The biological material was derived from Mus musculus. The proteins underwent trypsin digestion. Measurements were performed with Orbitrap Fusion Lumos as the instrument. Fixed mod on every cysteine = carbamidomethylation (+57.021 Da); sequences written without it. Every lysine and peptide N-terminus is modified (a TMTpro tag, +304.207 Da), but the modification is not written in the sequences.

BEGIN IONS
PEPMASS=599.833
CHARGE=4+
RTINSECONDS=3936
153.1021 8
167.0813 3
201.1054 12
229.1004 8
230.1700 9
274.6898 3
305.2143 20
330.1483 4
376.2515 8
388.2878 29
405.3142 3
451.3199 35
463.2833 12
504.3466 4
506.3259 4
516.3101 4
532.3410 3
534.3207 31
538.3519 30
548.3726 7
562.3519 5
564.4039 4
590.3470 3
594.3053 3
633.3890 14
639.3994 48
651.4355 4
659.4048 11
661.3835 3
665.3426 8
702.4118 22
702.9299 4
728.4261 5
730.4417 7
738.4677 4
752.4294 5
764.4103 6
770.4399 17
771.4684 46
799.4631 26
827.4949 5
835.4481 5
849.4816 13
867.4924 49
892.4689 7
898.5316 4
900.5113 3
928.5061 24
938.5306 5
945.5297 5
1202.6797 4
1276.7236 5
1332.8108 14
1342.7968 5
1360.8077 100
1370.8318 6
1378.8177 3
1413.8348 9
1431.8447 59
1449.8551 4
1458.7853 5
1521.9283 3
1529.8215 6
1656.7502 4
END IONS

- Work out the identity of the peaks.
  451.3199 y(1)
538.3519 y(2)
639.3994 y(3)
770.4399 y(4)
867.4924 y(5)
938.5306 y(6)
1370.8318 y(7)
376.2515 b(1)
463.2833 b(2)
534.3207 b(3)
633.3890 b(4)
1458.7853 b(8)
1529.8215 b(9)
752.4294 y(4)-H2O
849.4816 y(5)-H2O
516.3101 b(3)-H2O
702.4118 b(5)-H3PO4
799.4631 b(6)-H3PO4
928.5061 b(7)-H3PO4
1360.8077 b(8)-H3PO4
1431.8447 b(9)-H3PO4
506.3259 a(3)
201.1054 internal PM-CO
229.1004 internal PM
330.1483 internal PMT
504.3466 internal KA
562.3519 internal EK
659.4048 internal PEK
730.4417 internal PEKA
827.4949 internal PEKAP
305.2143 whole tag

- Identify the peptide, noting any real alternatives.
  ASAVS(ph)PEKAPMTSK 99%

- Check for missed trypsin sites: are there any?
  Uncut after K8; total 1.